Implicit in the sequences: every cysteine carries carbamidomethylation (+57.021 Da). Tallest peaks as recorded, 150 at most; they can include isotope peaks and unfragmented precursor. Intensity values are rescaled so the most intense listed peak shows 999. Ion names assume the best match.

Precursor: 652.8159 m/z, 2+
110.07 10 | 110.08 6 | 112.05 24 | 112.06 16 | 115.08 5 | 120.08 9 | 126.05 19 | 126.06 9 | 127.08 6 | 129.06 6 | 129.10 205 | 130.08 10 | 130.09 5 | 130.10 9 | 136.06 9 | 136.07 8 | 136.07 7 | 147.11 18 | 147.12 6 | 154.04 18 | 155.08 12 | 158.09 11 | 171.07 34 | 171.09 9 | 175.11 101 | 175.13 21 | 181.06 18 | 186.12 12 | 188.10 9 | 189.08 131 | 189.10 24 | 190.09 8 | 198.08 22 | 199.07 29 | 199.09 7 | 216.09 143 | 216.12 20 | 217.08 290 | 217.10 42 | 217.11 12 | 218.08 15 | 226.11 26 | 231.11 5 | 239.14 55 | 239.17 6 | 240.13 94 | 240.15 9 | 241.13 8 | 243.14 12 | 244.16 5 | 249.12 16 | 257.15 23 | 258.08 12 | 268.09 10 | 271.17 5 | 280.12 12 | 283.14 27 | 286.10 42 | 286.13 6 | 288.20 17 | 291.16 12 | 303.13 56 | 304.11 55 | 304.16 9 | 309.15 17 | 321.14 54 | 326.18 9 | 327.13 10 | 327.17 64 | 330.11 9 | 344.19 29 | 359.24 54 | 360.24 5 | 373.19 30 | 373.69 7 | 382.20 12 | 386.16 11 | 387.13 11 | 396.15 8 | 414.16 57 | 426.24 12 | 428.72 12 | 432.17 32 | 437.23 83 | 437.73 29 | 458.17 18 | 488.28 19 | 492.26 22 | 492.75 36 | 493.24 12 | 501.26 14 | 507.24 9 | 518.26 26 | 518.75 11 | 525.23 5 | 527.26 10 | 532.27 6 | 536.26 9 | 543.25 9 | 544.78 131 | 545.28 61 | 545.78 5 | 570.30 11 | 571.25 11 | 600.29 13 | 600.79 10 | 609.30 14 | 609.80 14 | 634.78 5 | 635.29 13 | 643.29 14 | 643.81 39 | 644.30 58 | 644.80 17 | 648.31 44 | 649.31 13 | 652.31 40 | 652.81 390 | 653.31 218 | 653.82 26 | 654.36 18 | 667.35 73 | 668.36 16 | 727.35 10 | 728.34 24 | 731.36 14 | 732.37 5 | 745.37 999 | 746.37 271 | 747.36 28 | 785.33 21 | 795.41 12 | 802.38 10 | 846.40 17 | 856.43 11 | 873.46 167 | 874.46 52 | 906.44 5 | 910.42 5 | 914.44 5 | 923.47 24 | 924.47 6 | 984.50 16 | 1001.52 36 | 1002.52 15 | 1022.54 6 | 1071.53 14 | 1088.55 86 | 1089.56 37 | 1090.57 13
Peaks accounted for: 745.37 [y6], 652.81 [prec 2+], 746.37 [y6 isotope], 653.31 [prec 2+ isotope], 873.46 [y7], 544.78 [y9 2+], 1088.55 [y9], 437.23 [y7 2+], 545.28 [y9 2+ isotope], 644.30 [prec-NH3 2+], 414.16 [b4-H2O], 304.11 [b3], 359.24 [y3], 874.46 [y7 isotope], 648.31 [y5], 643.81 [prec-H2O 2+], 1089.56 [y9 isotope], 1001.52 [y8], 492.75 [y8-NH3 2+], 432.17 [b4], 373.19 [y6 2+], 437.73 [y7 2+ isotope], 344.19 [int(SQK)], 747.36 [y6 2nd isotope], 653.82 [prec 2+ 2nd isotope], 728.34 [y6-NH3], 492.26 [y8-H2O 2+], 488.28 [y4], 458.17 [int(PCEA)], 644.80 [prec-NH3 2+ isotope], 984.50 [y8-NH3], 1002.52 [y8 isotope], 1071.53 [y9-NH3], 609.80 [y10 2+ isotope], 609.30 [y10 2+], 501.26 [y8 2+], 649.31 [y5 isotope], 600.29 [y10-H2O 2+], 428.72 [y7-NH3 2+], 571.25 [int(PCEAL)], 856.43 [y7-NH3], 727.35 [y6-H2O], 600.79 [y10-H2O 2+ isotope], 536.26 [y9-NH3 2+], 373.69 [y6 2+ isotope], 545.78 [y9 2+ 2nd isotope]
Possible peptides:
1. SESQKPCEALR 99%
Modified residues: only the fixed ones | Elemental formula: C52H89N17O20S | Mass error: -1.4 ppm | Matched intensity: 57% | Cleavages seen: 8 of 10 | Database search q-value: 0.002 | Protein match: Calcium/calmodulin-dependent protein kinase kinase 2 (CAMKK2, Q96RR4) | Precursor neutral mass: 1303.617 Da | Peptide ends: one end was not made by the enzyme | Residues the ladder does not order: A9-R11

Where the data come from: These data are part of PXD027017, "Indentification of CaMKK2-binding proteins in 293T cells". Source species: Homo sapiens. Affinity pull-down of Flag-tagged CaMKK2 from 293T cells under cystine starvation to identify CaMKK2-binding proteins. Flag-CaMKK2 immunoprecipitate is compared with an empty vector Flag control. Conditions of this sample: strain: HEK293T; material: cells; genotype: overexpression of Flag-CaMKK2; treatment: pull-down with bait Flag-CaMKK2; extract: anti-Flag immunoprecipitate. Proteins were cut into peptides with trypsin. MS/MS on Q Exactive, fragmentation by HCD.